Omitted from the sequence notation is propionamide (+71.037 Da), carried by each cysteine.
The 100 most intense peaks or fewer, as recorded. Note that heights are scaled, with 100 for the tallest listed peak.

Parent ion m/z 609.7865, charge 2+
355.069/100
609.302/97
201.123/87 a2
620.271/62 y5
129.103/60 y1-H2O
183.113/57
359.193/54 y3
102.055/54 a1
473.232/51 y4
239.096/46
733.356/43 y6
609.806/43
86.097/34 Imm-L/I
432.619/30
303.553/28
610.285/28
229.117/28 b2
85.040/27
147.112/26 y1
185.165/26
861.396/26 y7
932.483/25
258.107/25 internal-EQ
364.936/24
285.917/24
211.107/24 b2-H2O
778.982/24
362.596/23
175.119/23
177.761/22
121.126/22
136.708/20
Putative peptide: EVEQLM[Oxidation]NPDK
Assignment confidence: 99%
Precursor error: -1.1 ppm
Cleavages seen: 7 of 9
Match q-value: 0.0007
Source protein: Fatty-acid amide hydrolase 1 (FAAH, A6H6Y7)
Species: Bos taurus
Observed mass: 1217.558 Da

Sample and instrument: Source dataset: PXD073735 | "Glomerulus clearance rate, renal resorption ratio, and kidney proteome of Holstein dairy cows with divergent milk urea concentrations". Organism: Bos taurus. The sample: strain: German Holstein; material: kidney cortex and medulla; medium: total mixed ration, 15% crude protein. Peptides were produced with trypsin as the protease. Which instrument? Q Exactive HF.